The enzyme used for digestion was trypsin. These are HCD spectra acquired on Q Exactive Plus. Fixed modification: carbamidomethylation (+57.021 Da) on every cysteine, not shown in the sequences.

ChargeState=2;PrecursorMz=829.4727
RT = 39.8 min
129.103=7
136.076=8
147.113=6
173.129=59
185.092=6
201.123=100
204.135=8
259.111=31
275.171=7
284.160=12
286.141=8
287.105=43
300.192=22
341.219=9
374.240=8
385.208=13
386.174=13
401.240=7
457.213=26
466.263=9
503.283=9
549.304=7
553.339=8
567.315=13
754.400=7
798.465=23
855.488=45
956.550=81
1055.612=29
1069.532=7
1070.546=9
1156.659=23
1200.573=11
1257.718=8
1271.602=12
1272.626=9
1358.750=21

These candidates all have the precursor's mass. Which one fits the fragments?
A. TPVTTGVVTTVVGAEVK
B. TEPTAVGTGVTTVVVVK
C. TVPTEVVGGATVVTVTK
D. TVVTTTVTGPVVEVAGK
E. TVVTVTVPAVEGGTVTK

D. How many b and y ions does each candidate match? 2 for A, 1 for B, 2 for C, 15 for D and 6 for E.

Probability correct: 99%
Identified fragments:
147.113 y1
204.135 y2
275.171 y3
374.240 y4
503.283 y5
798.465 y8
855.488 y9
956.550 y10
1055.612 y11
1156.659 y12
1257.718 y13
1358.750 y14
201.123 b2
300.192 b3
401.240 b4
129.103 y1-H2O
173.129 a2